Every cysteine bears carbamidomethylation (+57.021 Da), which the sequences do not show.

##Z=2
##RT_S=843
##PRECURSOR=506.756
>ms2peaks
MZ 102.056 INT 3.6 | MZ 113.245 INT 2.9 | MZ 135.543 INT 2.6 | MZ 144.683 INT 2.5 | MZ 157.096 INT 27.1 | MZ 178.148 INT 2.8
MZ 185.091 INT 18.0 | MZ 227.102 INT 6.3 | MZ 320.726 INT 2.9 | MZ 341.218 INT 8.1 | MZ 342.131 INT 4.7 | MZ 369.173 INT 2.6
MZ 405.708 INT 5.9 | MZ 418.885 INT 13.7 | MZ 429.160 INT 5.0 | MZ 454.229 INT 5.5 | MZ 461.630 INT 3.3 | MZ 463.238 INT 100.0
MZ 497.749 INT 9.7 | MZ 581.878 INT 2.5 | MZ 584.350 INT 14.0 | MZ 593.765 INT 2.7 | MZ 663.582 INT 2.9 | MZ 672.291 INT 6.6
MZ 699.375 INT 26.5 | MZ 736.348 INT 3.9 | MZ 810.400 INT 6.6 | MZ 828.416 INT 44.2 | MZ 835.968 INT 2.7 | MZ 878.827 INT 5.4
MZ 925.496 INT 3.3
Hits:
  SPEDSRPPK, probability 99%
Modifications: none
Molecular formula: C42H69N13O16
Matched intensity: 82%
Backbone bonds with an ion: 5 of 8
Source protein: Non-lysosomal glucosylceramidase (GBA2, Q9HCG7)
Position in protein: 47-55
Protein's organism: Homo sapiens
Neutral mass: 1011.497 Da
Order not shown by the fragments: S5-R6, P7-K9
Identified fragments:
102.056 → imm. E
157.096 → a2
185.091 → b2
227.102 → int PE
341.218 → y3
405.708 → y7-H2O^2+
429.160 → b4
454.229 → y8-H2O^2+
463.238 → y8^2+
497.749 → p-H2O^2+
584.350 → y5
672.291 → b6
699.375 → y6
810.400 → y7-H2O
828.416 → y7

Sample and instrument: Taxonomy: Homo sapiens. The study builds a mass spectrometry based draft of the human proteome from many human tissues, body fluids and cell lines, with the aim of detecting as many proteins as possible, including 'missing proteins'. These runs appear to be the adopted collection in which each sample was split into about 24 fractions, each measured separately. Protease used: trypsin. Fragmentation technique: HCD.